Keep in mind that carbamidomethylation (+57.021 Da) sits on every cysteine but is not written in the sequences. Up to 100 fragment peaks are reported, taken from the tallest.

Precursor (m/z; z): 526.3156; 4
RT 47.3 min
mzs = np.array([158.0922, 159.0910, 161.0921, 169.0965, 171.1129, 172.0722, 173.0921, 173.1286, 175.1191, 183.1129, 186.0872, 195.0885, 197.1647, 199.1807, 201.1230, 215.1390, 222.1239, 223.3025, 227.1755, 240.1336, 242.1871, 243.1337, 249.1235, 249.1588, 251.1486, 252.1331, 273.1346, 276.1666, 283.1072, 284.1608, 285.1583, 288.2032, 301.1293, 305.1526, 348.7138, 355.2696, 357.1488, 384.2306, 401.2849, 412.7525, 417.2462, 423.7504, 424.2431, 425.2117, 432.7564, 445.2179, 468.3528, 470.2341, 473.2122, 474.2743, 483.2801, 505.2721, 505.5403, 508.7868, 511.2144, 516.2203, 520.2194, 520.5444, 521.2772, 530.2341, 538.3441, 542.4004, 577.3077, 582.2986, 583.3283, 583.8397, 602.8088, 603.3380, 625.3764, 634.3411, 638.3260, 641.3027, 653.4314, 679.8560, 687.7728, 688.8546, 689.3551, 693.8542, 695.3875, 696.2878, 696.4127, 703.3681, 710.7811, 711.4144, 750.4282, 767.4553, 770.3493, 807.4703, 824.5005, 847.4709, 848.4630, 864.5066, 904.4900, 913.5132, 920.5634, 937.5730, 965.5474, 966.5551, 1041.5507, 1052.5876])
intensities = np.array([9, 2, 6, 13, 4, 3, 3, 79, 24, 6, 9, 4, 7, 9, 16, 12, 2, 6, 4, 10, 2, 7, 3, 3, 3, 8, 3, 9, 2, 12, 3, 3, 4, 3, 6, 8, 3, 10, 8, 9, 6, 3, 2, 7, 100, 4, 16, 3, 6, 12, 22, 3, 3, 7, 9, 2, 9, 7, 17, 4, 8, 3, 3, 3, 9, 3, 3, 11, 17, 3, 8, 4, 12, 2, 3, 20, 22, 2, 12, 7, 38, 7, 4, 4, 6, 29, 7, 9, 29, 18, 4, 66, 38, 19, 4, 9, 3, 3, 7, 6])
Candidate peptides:
- KLLIGQNGILSTPAASHIIR, very high
Elemental formula: C94H164N28O26; Mass error: -1.8 ppm; Matched intensity: 63%; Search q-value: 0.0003; Protein match: Phosphoglucomutase (BJF96_g7742, A0A2J8FEV0); Species: Verticillium dahliae; Measured neutral mass: 2101.233 Da
Peak assignments: y1 = 175.1191, y2 = 288.2032, y3 = 401.2849, y4 = 538.3441, y5 = 625.3764, y6 = 696.4127, y6++ = 348.7138, y7 = 767.4553, y7++ = 384.2306, y8 = 864.5066, y8++ = 432.7564, y9 = 965.5474, y9++ = 483.2801, y10 = 1052.5876, y11++ = 583.3283, b2 = 242.1871, b3 = 355.2696, b4 = 468.3528, b6 = 653.4314, b8 = 824.5005, b8++ = 412.7525, b9 = 937.5730, y1-NH3 = 158.0922, y7-NH3 = 750.4282, y8-NH3 = 847.4709, y8-H2O++ = 423.7504, y8-NH3++ = 424.2431, y9-H2O++ = 474.2743, b8-NH3 = 807.4703, b9-NH3 = 920.5634, int(PA) = 169.0965, int(IG) = 171.1129, int(NG) = 172.0722, int(LS-CO) = 173.1286, int(LS-H2O) = 183.1129, int(GQ) = 186.0872, int(LL-CO) = 199.1807, int(LS) = 201.1230, int(LL) = 227.1755, int(PAA) = 240.1336, int(HI) = 251.1486, int(GQNG) = 357.1488, int(PAASHI) = 577.3077, y9 13C = 966.5551

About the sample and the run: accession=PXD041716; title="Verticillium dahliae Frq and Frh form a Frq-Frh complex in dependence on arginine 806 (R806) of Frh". Derived from Verticillium dahliae JR2. Recorded for this sample: strain: JR2; material: mycelium; medium: simulated xylem medium (liquid); time: 2 days. Cleaved with trypsin. Instrument: Q Exactive HF; fragmentation: HCD.